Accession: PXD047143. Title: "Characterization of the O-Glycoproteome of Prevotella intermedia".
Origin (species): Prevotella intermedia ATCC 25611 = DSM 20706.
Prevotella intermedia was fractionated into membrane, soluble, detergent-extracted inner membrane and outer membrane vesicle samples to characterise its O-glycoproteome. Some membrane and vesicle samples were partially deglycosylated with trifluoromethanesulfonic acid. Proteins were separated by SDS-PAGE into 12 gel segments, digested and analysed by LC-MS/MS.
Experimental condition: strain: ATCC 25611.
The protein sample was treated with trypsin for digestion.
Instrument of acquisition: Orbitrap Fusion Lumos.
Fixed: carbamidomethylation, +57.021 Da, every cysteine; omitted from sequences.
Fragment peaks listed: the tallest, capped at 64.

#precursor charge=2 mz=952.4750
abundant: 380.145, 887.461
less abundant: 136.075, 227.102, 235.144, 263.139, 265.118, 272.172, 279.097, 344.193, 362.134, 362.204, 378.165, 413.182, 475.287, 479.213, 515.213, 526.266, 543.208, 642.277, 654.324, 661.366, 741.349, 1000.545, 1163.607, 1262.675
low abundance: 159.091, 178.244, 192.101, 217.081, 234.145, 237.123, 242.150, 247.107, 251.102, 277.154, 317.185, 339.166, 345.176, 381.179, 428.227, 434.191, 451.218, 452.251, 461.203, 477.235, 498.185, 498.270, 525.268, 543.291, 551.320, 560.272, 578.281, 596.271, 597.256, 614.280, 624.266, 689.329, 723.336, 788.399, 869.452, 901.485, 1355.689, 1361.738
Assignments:
  234.15 y2
  362.20 y3
  475.29 y4
  661.37 y5
  887.46 y7
  1000.55 y8
  1163.61 y9
  1262.68 y10
  1361.74 y11
  265.12 b2
  380.15 b3
  543.21 b4
  642.28 b5
  741.35 b6
  344.19 y3-H2O
  345.18 y3-NH3
  869.45 y7-H2O
  247.11 b2-H2O
  362.13 b3-H2O
  624.27 b5-H2O
  723.34 b6-H2O
  237.12 a2
  515.21 a4
  614.28 a5
  217.08 internal-TD
  227.10 internal-PE
  235.14 internal-YV-CO
  242.15 internal-IQ
  251.10 internal-DY-CO
  263.14 internal-YV
  277.15 internal-YI
  279.10 internal-DY
  378.17 internal-DYV
  413.18 internal-PEW
  428.23 internal-WIQ
  477.24 internal-DYVV
  479.21 internal-TDYV
  525.27 internal-YVVY
  526.27 internal-IPEW
  654.32 internal-PEWIQ
  136.08 imm(Y)
  159.09 imm(W)
Plausible peptides:
* YTDYVVYIPEWIQSK (0.99)
Molecular formula: C92H130N18O26 | Theoretical neutral mass: 1902.9404 Da | Mass error: -2.6 ppm | Cleavages seen: 11 of 14